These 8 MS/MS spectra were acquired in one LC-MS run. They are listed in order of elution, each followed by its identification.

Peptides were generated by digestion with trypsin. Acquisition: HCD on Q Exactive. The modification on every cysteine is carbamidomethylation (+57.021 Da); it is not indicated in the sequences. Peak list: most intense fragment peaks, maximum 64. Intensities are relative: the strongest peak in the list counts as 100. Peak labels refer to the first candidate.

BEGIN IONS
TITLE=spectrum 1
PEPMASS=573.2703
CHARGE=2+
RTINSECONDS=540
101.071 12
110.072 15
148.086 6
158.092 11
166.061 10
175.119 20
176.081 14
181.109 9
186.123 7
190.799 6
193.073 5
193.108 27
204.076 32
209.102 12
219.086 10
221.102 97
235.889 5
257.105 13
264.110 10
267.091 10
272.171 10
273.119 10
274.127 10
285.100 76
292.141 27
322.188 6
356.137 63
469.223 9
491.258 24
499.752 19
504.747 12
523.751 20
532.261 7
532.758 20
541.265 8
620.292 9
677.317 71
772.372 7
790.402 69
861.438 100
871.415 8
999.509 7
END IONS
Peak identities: 175.12 = y1; 491.26 = y5; 620.29 = y6; 677.32 = y7; 790.40 = y8; 861.44 = y9; 499.75 = y10²⁺; 285.10 = b2; 356.14 = b3; 469.22 = b4; 158.09 = y1-NH3; 221.10 = b2-CH4SO; 267.09 = b2-H2O; 292.14 = b3-CH4SO; 257.11 = a2; 181.11 = internal HA-CO; 209.10 = internal HA; 322.19 = internal HAI; 110.07 = imm H
Possible peptides:
- M[Oxidation]HAIGETASGR	confident, 99%
Molecular formula: C45H76N16O17S | Order taken from the database: T7-G10

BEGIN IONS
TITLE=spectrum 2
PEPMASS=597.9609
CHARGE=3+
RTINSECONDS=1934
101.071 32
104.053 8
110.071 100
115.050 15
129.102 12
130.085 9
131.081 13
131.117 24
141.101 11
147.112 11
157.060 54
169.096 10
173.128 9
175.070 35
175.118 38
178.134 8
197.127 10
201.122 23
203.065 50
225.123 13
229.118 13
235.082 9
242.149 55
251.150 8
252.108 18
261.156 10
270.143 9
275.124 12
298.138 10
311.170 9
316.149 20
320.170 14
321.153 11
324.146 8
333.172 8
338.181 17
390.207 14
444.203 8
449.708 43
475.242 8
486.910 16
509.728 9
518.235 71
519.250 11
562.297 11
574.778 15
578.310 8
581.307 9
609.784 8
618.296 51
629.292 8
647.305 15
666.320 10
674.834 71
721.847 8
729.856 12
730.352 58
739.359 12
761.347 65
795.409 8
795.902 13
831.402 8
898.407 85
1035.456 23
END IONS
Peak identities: 175.12 = y1; 390.21 = y3; 647.31 = y5; 761.35 = y6; 898.41 = y7; 449.71 = y7²⁺; 1035.46 = y8; 518.24 = y8²⁺; 574.78 = y9²⁺; 618.30 = y10²⁺; 674.83 = y11²⁺; 795.41 = y13²⁺; 203.07 = b2; 316.15 = b3; 444.20 = b4; 629.29 = y5-H2O; 509.73 = y8-NH3²⁺; 609.78 = y10-NH3²⁺; 666.32 = y11-NH3²⁺; 729.86 = y12-H2O²⁺; 730.35 = y12-NH3²⁺; 298.14 = b3-H2O; 175.07 = a2; 173.13 = internal LS-CO; 201.12 = internal LS; 229.12 = internal DL; 242.15 = internal LQ; 251.15 = internal IH; 252.11 = internal HN; 275.12 = internal HH; 320.17 = internal SIH-H2O; 338.18 = internal SIH; 475.24 = internal SIHH; 101.07 = imm Q; 110.07 = imm H
Possible peptides:
- SDLQLSIHHNEQSQR	confident, 98%
Molecular formula: C73H118N26O27 | Order taken from the database: S1-D2, E11-Q12, S13-Q14

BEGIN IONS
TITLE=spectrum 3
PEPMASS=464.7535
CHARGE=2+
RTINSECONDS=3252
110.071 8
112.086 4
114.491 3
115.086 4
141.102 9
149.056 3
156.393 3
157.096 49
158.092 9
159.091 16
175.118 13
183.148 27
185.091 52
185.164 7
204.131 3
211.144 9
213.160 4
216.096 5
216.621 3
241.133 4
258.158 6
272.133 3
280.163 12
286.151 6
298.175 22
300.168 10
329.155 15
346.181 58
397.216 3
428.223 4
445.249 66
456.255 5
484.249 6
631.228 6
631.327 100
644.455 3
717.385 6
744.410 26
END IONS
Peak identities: 175.12 = y1; 346.18 = y4; 445.25 = y5; 631.33 = y6; 744.41 = y7; 185.09 = b2; 298.18 = b3; 484.25 = b4; 158.09 = y1-NH3; 272.13 = y3-NH3; 329.16 = y4-NH3; 428.22 = y5-NH3; 280.16 = b3-H2O; 157.10 = a2; 456.26 = a4; 183.15 = internal PI-CO; 211.14 = internal PI; 258.16 = internal WV-CO; 286.15 = internal WV; 300.17 = internal IW; 112.09 = imm R-NH3; 159.09 = imm W
Possible peptides:
- SPIWVGGGR	confident, 99%
Molecular formula: C42H65N13O11 | Order taken from the database: S1-P2

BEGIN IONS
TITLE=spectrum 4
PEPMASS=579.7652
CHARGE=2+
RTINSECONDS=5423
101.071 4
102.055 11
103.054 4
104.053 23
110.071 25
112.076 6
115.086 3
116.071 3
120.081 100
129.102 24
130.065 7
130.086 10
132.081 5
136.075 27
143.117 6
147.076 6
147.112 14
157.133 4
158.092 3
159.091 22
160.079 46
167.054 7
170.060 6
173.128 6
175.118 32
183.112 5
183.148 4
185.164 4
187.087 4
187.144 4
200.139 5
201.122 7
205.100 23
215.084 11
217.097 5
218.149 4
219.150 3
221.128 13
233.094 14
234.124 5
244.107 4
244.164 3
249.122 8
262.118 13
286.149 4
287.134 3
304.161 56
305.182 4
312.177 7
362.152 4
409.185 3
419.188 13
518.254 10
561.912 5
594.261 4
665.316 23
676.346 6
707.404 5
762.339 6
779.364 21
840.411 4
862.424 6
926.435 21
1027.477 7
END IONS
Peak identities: 175.12 = y1; 304.16 = y2; 419.19 = y3; 518.25 = y4; 665.32 = y5; 779.36 = y6; 926.44 = y7; 1027.48 = y8; 233.09 = b2; 158.09 = y1-NH3; 286.15 = y2-H2O; 287.13 = y2-NH3; 762.34 = y6-NH3; 215.08 = b2-H2O; 362.15 = b3-H2O; 205.10 = a2; 221.13 = internal TF-CO; 234.12 = internal FN-CO; 249.12 = internal TF; 262.12 = internal FN; 409.19 = internal FNF; 102.06 = imm E; 104.05 = imm M; 120.08 = imm F
Possible peptides:
- MTFNFVDER	confident, 99%
Molecular formula: C51H75N13O16S | Order taken from the database: none

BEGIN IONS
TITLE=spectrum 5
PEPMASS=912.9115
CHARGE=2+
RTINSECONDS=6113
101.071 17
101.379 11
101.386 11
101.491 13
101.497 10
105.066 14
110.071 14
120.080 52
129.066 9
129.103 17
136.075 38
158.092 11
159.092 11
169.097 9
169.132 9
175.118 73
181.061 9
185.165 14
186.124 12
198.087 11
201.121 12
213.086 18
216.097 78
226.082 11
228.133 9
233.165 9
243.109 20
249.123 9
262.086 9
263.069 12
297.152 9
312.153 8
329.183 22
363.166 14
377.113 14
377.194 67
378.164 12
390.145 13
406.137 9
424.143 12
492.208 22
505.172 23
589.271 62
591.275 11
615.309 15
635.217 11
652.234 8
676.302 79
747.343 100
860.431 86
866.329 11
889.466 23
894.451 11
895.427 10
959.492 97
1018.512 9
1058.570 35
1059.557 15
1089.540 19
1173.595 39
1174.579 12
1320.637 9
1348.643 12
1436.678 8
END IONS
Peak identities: 175.12 = y1; 377.19 = y3; 589.27 = y5; 676.30 = y6; 747.34 = y7; 860.43 = y8; 959.49 = y9; 1058.57 = y10; 1173.60 = y11; 1320.64 = y12; 129.07 = b2; 243.11 = b3; 390.15 = b4; 505.17 = b5; 652.23 = b6; 866.33 = b8; 158.09 = y1-NH3; 226.08 = b3-NH3; 635.22 = b6-NH3; 101.07 = a2; 213.09 = internal PD; 262.09 = internal NM[Oxidation]; 263.07 = internal M[Oxidation]D; 377.11 = internal NM[Oxidation]D; 120.08 = imm F
Possible peptides:
- AGNM[Oxidation]DFDVVIASPDAMR	confident, 99%
Molecular formula: C76H121N21O27S2 | Order taken from the database: A1-G2, P13-D14, A15-M16

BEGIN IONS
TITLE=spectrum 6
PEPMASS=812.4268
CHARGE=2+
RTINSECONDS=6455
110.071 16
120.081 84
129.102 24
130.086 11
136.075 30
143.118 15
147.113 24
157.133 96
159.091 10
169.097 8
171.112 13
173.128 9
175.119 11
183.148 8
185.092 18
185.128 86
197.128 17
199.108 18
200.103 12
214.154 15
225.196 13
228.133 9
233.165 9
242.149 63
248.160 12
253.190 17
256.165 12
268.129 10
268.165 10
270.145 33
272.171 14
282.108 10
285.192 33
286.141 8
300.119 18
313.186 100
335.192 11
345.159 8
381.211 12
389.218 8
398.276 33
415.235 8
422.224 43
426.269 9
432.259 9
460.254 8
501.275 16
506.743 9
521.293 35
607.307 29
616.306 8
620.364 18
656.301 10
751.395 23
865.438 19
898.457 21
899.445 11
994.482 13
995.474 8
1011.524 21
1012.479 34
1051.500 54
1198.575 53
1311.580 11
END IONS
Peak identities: 147.11 = y1; 248.16 = y2; 335.19 = y3; 422.22 = y4; 521.29 = y5; 620.36 = y6; 751.40 = y7; 865.44 = y8; 994.48 = y9; 1051.50 = y10; 1198.58 = y11; 185.13 = b2; 256.17 = b3; 313.19 = b4; 426.27 = b5; 129.10 = y1-H2O; 130.09 = y1-NH3; 157.13 = a2; 285.19 = a4; 398.28 = a5; 143.12 = internal GI-CO; 171.11 = internal GI; 242.15 = internal IAG; 345.16 = internal NMV; 389.22 = internal AGIF; 120.08 = imm F
Possible peptides:
- AIAGIFGENMVVSSTK	confident, 99%
Molecular formula: C71H118N18O23S | Order taken from the database: A1-I2

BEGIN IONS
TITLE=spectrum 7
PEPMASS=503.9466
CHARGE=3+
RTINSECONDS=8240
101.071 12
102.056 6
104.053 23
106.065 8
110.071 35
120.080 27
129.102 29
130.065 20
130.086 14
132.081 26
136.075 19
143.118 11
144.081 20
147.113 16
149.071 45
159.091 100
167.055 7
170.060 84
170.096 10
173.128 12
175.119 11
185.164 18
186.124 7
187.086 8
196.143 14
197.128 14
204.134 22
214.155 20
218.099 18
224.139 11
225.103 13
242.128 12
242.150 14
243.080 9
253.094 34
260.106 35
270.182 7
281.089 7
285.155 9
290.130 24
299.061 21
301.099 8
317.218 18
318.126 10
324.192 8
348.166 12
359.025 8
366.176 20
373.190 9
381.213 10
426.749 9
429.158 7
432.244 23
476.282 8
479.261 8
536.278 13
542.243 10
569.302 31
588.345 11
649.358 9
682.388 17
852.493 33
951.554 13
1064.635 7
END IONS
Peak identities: 147.11 = y1; 204.13 = y2; 317.22 = y3; 432.24 = y4; 569.30 = y5; 285.16 = y5²⁺; 682.39 = y6; 852.49 = y8; 426.75 = y8²⁺; 951.55 = y9; 476.28 = y9²⁺; 1064.64 = y10; 318.13 = b2; 129.10 = y1-H2O; 130.09 = y1-NH3; 186.12 = y2-H2O; 588.35 = y11-NH3²⁺; 429.16 = b3-NH3; 542.24 = b4-NH3; 290.13 = a2; 270.18 = internal LVG; 366.18 = internal IHD; 373.19 = internal MQL; 479.26 = internal LIHD; 101.07 = imm Q; 104.05 = imm M; 110.07 = imm H; 159.09 = imm W
Possible peptides:
- WMQLVGLIHDLGK	confident, 99%
Molecular formula: C70H112N18O17S | Order taken from the database: W1-M2, G6-L7

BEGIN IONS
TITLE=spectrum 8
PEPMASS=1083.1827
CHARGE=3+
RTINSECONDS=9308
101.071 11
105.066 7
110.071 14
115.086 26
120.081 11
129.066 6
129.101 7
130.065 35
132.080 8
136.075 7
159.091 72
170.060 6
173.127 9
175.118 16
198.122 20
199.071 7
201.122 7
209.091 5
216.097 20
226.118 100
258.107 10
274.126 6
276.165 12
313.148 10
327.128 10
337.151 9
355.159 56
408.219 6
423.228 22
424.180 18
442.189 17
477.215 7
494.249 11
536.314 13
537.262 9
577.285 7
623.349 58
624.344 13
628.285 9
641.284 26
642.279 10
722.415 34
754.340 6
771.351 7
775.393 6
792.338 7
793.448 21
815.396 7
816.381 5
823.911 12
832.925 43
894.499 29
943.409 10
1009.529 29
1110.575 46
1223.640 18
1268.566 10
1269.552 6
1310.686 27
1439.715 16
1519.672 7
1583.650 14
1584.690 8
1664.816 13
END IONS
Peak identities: 175.12 = y1; 276.17 = y2; 423.23 = y3; 536.31 = y4; 623.35 = y5; 722.42 = y6; 793.45 = y7; 894.50 = y8; 1009.53 = y9; 1110.58 = y10; 1223.64 = y11; 1310.69 = y12; 1439.72 = y13; 1664.82 = y15; 832.93 = y15²⁺; 494.25 = b4; 641.28 = b5; 477.22 = b8²⁺; 1268.57 = b11; 792.34 = b13²⁺; 775.39 = y14-H2O²⁺; 823.91 = y15-H2O²⁺; 577.29 = b5-CH4SO; 173.13 = internal SL-CO; 198.12 = internal PQ-CO; 201.12 = internal SL; 216.10 = internal QS; 226.12 = internal PQ; 258.11 = internal QE; 313.15 = internal PQS; 337.15 = internal EPQ-H2O; 355.16 = internal EPQ; 442.19 = internal PQES; 101.07 = imm Q; 110.07 = imm H; 120.08 = imm F; 159.09 = imm W
Possible peptides:
- VWHAM[Oxidation]PQSLSDWEPQESLTDTAVSLFTR	confident, 99%
Molecular formula: C144H215N37O47S | Order taken from the database: V1-A4, P6-S8, L9-D11, W12-E13, P14-Q15